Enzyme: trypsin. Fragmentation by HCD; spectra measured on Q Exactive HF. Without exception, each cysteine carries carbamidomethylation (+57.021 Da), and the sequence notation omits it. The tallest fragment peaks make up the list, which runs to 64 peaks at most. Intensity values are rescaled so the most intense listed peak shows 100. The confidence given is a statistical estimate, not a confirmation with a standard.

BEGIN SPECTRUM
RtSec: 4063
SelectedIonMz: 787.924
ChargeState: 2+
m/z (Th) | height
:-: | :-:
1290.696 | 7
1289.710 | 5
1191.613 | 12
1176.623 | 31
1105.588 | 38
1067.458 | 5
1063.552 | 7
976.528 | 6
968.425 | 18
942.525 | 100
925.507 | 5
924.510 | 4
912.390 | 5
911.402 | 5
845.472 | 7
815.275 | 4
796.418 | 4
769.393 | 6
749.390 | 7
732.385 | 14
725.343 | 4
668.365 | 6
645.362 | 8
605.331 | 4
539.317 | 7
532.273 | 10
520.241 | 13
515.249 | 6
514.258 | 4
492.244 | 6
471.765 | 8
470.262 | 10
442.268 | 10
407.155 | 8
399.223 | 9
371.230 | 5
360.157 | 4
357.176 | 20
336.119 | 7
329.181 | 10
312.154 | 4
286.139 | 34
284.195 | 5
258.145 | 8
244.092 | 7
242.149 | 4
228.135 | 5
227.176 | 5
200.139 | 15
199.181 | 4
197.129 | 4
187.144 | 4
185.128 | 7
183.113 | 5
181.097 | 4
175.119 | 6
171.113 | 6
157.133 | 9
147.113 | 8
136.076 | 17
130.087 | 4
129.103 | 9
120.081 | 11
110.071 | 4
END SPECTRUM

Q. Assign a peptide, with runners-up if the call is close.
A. GDIIAYPLSLQEQK - 99%

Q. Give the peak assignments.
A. y8 (942.525) | y9 (1105.588) | b3 (286.139) | y10 (1176.623) | immonium Y (136.076) | y6 (732.385) | y4 (532.273) | b5 (470.262) | internal-SLQ (329.181) | a5 (442.268) | internal-IA-CO (157.133) | b4 (399.223) | y1-H2O (129.103) | y1 (147.113) | a3 (258.145) | y5 (645.362) | y8^2 (471.765) | internal-PLSLQ (539.317) | internal-IA (185.128) | y7 (845.472) | y4-NH3 (515.249) | internal-PLSLQE (668.365) | y11 (1289.710) | y8-NH3 (925.507) | a4 (371.230) | internal-II (227.176) | internal-LQ (242.149) | y4-H2O (514.258) | internal-II-CO (199.181) | y8-H2O (924.510) | y1-NH3 (130.087)
Apparently also in the isolation window: VAIVGASGAVGQEFLR, 2+, precursor 787.44. Ions: b2 (171.113) | y1 (175.119) | b3 (284.195) | y6 (749.390) | y10 (1063.552) | y12 (1191.613)